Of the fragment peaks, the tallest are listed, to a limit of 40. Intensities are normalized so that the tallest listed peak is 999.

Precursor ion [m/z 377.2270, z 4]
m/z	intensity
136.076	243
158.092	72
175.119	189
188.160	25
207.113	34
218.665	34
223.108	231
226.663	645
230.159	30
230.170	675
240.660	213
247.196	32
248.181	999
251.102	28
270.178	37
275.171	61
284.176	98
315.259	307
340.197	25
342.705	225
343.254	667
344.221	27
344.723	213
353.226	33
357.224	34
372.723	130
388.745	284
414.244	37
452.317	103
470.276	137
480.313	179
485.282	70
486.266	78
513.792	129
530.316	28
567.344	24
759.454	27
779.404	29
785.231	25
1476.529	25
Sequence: (+229.16)-LHSYWTLK(+229.16) (confidence 65%)
Peak assignments:
ion	m/z
y4^2+	388.745
y5^2+	470.276
y6^2+	513.792
b1	343.254
b2	480.313
b2^2+	240.660
b3	567.344
b3^2+	284.176
y4-NH3	759.454
b3-H2O^2+	275.171
a1	315.259
a2	452.317
precursor-H2O^4+	372.723
int SY-CO	223.108
int SY	251.102
immonium Y	136.076
tag ion	230.170

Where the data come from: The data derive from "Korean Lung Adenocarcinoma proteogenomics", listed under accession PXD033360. organism=Homo sapiens. Recorded for this sample: material: lung tissue; clinical group: never-smoker lung adenocarcinoma without EGFR or ALK alteration; extract: tryptic peptides, high-pH reversed-phase fraction, global proteome; fraction: 3. Proteins were subjected to digestion with trypsin. Run on Q Exactive, fragmented with HCD.